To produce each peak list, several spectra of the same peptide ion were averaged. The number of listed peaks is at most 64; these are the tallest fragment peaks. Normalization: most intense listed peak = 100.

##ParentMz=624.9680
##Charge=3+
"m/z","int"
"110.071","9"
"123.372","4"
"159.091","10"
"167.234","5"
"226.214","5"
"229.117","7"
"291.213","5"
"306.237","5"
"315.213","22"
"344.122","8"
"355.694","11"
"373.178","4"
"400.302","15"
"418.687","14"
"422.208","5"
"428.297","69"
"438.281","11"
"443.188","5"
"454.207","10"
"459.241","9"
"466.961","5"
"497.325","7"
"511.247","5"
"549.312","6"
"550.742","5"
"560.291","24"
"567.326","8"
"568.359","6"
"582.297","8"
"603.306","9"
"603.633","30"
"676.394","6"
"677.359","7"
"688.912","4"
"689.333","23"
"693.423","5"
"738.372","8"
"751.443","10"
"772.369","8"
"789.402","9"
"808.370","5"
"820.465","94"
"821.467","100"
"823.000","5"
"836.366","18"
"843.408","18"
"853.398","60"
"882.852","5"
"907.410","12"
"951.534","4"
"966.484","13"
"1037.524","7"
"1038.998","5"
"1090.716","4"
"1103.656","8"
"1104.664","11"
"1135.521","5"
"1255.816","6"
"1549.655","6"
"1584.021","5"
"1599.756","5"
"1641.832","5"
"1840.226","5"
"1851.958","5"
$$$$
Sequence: (+144.10)-FM(+15.99)WIDIAM(+15.99)ETHFR
Confidence: likely
Other contenders: (+144.10)-FMW(+15.99)IDIAM(+15.99)ETHFR (long shot)
Peak annotations (best match): immonium H at 110.071 | immonium W at 159.091 | y(6)(2+) at 418.687 | y(7)-CH4SO(2+) at 422.208 | y(7)(2+) at 454.207 | y(3) at 459.241 | y(4) at 560.291 | parent-CH4SO(3+) at 603.633 | y(5) at 689.333 | b(4) at 738.372 | y(6)-CH4SO at 772.369 | b(5)-CH4SO at 789.402 | y(6) at 836.366 | y(7)-CH4SO at 843.408 | b(5) at 853.398 | y(7) at 907.410 | b(6) at 966.484 | b(7) at 1037.524 | y(9) at 1135.521

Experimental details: Sample organism: Plasmodium falciparum. Fragmentation by HCD.